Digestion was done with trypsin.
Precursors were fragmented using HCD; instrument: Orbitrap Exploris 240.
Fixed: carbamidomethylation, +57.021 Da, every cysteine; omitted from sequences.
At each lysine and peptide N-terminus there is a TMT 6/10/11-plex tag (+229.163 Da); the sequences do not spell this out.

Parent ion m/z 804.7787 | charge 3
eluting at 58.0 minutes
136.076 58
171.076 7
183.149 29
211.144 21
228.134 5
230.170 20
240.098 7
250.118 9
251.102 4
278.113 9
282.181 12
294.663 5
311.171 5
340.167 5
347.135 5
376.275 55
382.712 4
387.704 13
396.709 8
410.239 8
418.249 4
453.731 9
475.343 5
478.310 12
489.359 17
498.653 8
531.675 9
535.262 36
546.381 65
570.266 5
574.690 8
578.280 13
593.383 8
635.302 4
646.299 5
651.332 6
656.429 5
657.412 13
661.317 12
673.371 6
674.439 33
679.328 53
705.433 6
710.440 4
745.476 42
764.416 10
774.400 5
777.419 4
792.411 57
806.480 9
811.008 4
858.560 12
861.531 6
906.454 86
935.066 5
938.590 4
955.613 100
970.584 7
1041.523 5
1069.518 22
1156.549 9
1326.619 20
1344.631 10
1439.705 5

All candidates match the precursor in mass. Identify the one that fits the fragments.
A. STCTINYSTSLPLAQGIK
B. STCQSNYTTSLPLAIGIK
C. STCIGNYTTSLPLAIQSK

Answer A: STCTINYSTSLPLAQGIK. b and y ions matched in the spectrum: 16 for A, 5 for B and 4 for C.

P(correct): 0.99
Fragment annotation: 376.28 (y1 +K), 489.36 (y2 +I), 546.38 (y3 +G), 674.44 (y4 +Q), 745.48 (y5 +A), 858.56 (y6 +L), 955.61 (y7 +P), 478.31 (y7 2+), 418.25 (b2 +ST), 578.28 (b3 +C), 679.33 (b4 +T), 792.41 (b5 +I), 906.45 (b6 +N), 1069.52 (b7 +Y), 1156.55 (b8 +S), 1344.63 (b10 +TS), 656.43 (y4-H2O), 657.41 (y4-NH3), 938.59 (y7-NH3), 661.32 (b4-H2O), 774.40 (b5-H2O), 1326.62 (b10-H2O), 1439.71 (b11-H2O), 651.33 (a4), 764.42 (a5), 1041.52 (a7), 183.15 (internal LP-CO), 211.14 (internal LP), 228.13 (internal IN), 250.12 (internal NY-CO), 251.10 (internal YS), 278.11 (internal NY), 282.18 (internal PLA), 410.24 (internal PLAQ), 136.08 (immonium Y), 230.17 (cleaved tag)